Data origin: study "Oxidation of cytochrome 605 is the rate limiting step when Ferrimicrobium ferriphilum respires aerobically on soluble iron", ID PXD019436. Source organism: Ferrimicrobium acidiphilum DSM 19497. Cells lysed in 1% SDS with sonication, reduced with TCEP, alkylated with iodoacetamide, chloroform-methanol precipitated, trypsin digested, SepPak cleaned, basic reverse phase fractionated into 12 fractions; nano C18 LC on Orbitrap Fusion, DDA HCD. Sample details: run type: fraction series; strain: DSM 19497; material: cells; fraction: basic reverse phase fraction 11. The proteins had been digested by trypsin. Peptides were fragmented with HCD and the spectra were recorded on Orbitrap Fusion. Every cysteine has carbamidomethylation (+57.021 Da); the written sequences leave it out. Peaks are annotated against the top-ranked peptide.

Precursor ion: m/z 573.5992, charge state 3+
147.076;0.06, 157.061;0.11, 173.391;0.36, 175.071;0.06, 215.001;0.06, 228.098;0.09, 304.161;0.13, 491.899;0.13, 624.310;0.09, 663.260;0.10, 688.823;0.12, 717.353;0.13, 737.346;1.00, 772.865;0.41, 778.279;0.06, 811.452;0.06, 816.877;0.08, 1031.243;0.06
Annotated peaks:
304.161  y2
663.260  y5
778.279  y6
688.823  y11++
737.346  y12++
491.899  y12+++
772.865  y13++
175.071  b2
157.061  b2-H2O
228.098  b3-H2O
147.076  a2
Best match: SSAPTRLEVDEDDER
Reliability: 90%
Also possible: none found
Chemical formula: C68H111N21O31
Calculated mass: 1717.7755 Da
Precursor mass error: +0.2 ppm
Intensity explained: 73%
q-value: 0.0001
Source protein: Aerobic cobaltochelatase subunit CobN (cobN, A0A0D8FQX3)
Organism: Ferrimicrobium acidiphilum
Neutral mass: 1717.776 Da
Order not shown by the fragments: T5-V9, E11-D13, E14-R15